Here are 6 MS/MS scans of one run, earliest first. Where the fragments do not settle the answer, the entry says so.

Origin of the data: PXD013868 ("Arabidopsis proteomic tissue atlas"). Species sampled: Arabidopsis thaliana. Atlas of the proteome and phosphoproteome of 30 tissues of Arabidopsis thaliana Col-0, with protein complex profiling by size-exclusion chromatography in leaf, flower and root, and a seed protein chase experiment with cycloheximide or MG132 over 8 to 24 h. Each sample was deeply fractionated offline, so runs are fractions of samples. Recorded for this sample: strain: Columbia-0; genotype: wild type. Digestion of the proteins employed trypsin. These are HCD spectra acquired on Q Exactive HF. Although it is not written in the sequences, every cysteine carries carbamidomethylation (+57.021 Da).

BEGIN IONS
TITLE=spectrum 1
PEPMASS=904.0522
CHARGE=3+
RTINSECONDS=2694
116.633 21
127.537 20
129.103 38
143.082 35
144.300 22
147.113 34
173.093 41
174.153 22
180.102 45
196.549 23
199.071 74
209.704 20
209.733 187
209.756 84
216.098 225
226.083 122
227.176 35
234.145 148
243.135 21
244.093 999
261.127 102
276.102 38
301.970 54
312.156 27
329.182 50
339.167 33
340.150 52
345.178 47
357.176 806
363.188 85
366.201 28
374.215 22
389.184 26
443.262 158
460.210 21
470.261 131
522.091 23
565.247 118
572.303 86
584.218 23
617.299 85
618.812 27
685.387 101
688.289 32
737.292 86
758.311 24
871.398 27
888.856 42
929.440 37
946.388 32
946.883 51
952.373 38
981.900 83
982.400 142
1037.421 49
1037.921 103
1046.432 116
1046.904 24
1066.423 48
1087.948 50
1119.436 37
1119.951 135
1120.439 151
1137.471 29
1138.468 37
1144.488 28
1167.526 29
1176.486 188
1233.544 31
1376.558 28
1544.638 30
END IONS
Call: NEILM[Oxidation]Q[Deamidated]ADSQADTHANSQGDSDESK via the M+2 peak (confidence 0.65); NEILM[Oxidation]QADSQADTHANSQGDSDESK via the M+3 peak (confidence 0.20)
Observed mass: 2709.135 Da (M+2 peak)
Assigned peaks (top candidate): 129.103 (y1-H2O), 147.113 (y1), 173.093 (y3-H2O^2+), 216.098 (a2), 226.083 (b2-H2O), 227.176 (internal IL), 234.145 (y2), 243.135 (internal EI), 244.093 (b2), 261.127 (internal LM[Oxidation]), 329.182 (a3), 339.167 (b3-H2O), 340.150 (b3-NH3), 345.178 (y3-H2O), 357.176 (b3), 363.188 (y3), 460.210 (y4-H2O), 470.261 (b4), 565.247 (y5), 617.299 (b5), 688.289 (y13^2+), 737.292 (y7), 888.856 (y17^2+), 946.388 (y18^2+), 946.883 (y18^2+ isotope), 952.373 (y9), 981.900 (y19^2+), 982.400 (y19^2+ isotope), 1037.421 (y20-H2O^2+), 1037.921 (y20-NH3^2+), 1046.432 (y20^2+), 1066.423 (y10), 1119.436 (y11-H2O), 1119.951 (y21^2+), 1120.439 (y11-NH3), 1137.471 (y11), 1138.468 (y11 isotope), 1144.488 (y22-CH4SO^2+), 1176.486 (y22^2+), 1544.638 (y15-NH3)

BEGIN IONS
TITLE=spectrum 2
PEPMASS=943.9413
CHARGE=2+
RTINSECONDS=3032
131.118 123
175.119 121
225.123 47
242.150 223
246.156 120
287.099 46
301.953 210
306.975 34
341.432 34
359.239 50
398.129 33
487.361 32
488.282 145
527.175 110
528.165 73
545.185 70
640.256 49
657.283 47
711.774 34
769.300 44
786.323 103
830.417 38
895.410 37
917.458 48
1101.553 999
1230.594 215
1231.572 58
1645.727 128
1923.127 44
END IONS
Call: LQN[Deamidated]GNEEPSSENVELAR (confidence 0.90)
Calculated monoisotopic mass: 1885.8654 Da
Observed mass: 1885.868 Da
Assigned peaks: 175.119 (y1), 225.123 (b2-NH3), 242.150 (b2), 246.156 (y2), 287.099 (internal N[Deamidated]GN), 359.239 (y3), 488.282 (y4), 640.256 (b6-NH3), 657.283 (b6), 769.300 (b7-NH3), 786.323 (b7), 1101.553 (y10), 1230.594 (y11), 1645.727 (y15)

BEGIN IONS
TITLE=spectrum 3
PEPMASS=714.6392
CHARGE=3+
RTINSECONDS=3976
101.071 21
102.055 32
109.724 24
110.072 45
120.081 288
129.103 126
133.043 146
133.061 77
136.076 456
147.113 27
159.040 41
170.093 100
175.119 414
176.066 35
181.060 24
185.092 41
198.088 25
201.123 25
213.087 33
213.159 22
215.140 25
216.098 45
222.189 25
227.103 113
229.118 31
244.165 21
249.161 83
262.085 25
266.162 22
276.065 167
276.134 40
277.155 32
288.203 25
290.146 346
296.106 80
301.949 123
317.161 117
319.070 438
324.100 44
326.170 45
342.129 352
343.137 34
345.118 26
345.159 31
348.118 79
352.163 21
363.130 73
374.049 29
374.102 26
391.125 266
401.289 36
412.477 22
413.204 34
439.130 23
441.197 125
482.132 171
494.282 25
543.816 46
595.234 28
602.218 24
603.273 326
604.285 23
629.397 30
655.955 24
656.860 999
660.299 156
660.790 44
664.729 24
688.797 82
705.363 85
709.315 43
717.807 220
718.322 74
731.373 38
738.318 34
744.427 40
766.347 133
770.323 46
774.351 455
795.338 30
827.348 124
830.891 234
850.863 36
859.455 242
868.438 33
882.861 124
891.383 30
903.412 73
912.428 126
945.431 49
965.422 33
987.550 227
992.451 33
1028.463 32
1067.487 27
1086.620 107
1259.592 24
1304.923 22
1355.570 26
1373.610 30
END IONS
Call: [Carbamyl]-DCYILDYQCHKPTDDR (confidence 0.85)
Calculated monoisotopic mass: 2140.8942 Da
Observed mass: 2140.896 Da
Assigned peaks: 101.071 (imm. Q), 110.072 (imm. H), 133.043 (imm. C(cam)), 136.076 (imm. Y), 159.040 (b1), 175.119 (y1), 290.146 (y2), 319.070 (b2), 482.132 (b3), 603.273 (y5), 660.299 (y10^2+), 717.807 (y11^2+), 731.373 (y6), 770.323 (b11^2+), 774.351 (y12^2+), 830.891 (y13^2+), 868.438 (y7), 903.412 (y14-H2O^2+), 912.428 (y14^2+), 992.451 (y15^2+), 1028.463 (y8)

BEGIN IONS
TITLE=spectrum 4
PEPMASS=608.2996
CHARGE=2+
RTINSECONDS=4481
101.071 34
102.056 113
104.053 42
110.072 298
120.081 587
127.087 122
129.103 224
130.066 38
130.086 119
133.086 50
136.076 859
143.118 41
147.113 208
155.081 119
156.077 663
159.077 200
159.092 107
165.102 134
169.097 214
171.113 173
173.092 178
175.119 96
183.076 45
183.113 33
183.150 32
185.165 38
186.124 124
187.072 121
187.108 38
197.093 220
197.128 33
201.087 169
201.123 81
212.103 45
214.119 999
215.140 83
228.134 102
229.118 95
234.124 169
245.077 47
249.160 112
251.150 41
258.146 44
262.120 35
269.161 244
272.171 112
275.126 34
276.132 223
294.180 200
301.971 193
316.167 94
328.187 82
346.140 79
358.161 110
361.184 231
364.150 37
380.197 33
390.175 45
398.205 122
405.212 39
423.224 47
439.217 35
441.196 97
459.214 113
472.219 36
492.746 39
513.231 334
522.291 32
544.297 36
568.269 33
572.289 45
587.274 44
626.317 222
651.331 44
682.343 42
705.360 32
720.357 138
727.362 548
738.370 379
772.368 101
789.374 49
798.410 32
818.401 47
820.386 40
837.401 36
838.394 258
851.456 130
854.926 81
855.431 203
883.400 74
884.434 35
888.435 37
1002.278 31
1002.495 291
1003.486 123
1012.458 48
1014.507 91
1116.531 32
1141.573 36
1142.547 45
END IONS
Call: VNFQTIDELH (confidence 0.90)
Calculated monoisotopic mass: 1214.5932 Da
Observed mass: 1214.585 Da
Termini: one end was not made by the enzyme
Assigned peaks: 101.071 (imm. Q), 102.056 (imm. E), 110.072 (imm. H), 120.081 (imm. F), 156.077 (y1), 186.124 (a2), 197.093 (b2-NH3), 197.128 (internal TI-H2O), 201.123 (internal ID-CO), 214.119 (b2), 215.140 (internal TI), 229.118 (internal ID), 234.124 (internal NF-CO), 245.077 (internal DE), 251.150 (y2-H2O), 262.120 (internal NF), 269.161 (y2), 276.132 (internal FQ), 358.161 (internal IDE), 361.184 (b3), 380.197 (y3-H2O), 390.175 (internal NFQ), 398.205 (y3), 472.219 (b4-NH3), 492.746 (y8-H2O^2+), 513.231 (y4), 572.289 (b5-H2O), 626.317 (y5), 727.362 (y6), 818.401 (b7), 837.401 (y7-H2O), 838.394 (y7-NH3), 855.431 (y7), 1002.495 (y8), 1116.531 (y9)

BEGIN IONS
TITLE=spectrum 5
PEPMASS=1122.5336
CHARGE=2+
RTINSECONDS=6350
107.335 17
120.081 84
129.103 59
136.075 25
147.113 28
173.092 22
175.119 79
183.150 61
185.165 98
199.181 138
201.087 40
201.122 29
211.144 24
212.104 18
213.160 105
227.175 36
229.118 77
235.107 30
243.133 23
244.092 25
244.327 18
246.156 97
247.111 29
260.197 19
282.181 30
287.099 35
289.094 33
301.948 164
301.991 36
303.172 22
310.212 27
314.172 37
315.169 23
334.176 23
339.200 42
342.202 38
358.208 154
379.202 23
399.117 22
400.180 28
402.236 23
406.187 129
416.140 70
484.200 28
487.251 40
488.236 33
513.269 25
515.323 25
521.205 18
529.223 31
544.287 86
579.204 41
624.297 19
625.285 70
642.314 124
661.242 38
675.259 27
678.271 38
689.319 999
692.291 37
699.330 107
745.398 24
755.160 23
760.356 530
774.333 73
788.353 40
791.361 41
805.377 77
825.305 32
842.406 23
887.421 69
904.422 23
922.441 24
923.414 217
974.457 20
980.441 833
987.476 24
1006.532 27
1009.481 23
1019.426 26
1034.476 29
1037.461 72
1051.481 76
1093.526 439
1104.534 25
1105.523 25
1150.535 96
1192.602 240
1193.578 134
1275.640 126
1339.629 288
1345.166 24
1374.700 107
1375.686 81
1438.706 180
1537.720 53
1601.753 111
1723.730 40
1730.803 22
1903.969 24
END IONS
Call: LIDGNEYVM[Oxidation]VLGYAPWCAR via the M+1 peak (confidence 0.99)
Calculated monoisotopic mass: 2242.0551 Da
Observed mass: 2243.053 Da (M+1 peak)
Assigned peaks: 136.075 (imm. Y), 175.119 (y1), 185.165 (internal VL-CO), 199.181 (a2), 201.122 (internal ID-CO), 213.160 (internal VL), 227.175 (b2), 229.118 (internal ID), 235.107 (internal YA), 244.092 (internal NE), 246.156 (y2), 247.111 (internal VM[Oxidation]), 287.099 (internal DGN), 334.176 (internal LGY), 342.202 (b3), 400.180 (internal IDGN), 406.187 (y3), 416.140 (internal DGNE), 513.269 (b5), 624.297 (b6-H2O), 625.285 (b6-NH3), 642.314 (b6), 689.319 (y5), 760.356 (y6), 788.353 (b7-NH3), 805.377 (b7), 887.421 (b8-NH3), 923.414 (y7), 980.441 (y8), 987.476 (b9-CH4SO), 1051.481 (b9), 1093.526 (y9), 1192.602 (y10), 1339.629 (y11), 1374.700 (y12-CH4SO), 1438.706 (y12), 1537.720 (b14-NH3), 1601.753 (y13), 1730.803 (y14)

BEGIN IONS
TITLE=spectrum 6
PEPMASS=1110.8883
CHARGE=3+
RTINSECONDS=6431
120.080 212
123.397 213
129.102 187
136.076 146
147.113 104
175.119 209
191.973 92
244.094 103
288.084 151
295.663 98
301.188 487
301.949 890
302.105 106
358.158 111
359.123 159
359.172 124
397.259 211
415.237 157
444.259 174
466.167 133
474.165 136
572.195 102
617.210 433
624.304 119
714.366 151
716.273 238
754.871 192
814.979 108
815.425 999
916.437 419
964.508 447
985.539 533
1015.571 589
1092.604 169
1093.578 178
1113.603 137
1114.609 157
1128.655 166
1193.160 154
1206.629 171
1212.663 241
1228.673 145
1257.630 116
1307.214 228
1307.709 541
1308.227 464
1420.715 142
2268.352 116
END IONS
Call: ADGDEEVSAAN[Deamidated]GNIAGVM[Oxidation]LLQELPHLSHLGVR via the M+1 peak (confidence 0.65); ADGDEEVSAANGN[Deamidated]IAGVM[Oxidation]LLQELPHLSHLGVR via the M+1 peak (confidence 0.15); ADGDEEVSAANGNIAGVM[Oxidation]LLQ[Deamidated]ELPHLSHLGVR via the M+1 peak (confidence 0.05)
Observed mass: 3329.643 Da (M+1 peak)
Assigned peaks (top candidate): 175.119 (y1), 244.094 (b3), 288.084 (internal DGD), 359.123 (b4), 617.210 (b6), 716.273 (b7), 1015.571 (y9), 1128.655 (y10), 1193.160 (y22^2+), 1228.673 (y23^2+), 1307.709 (y25^2+)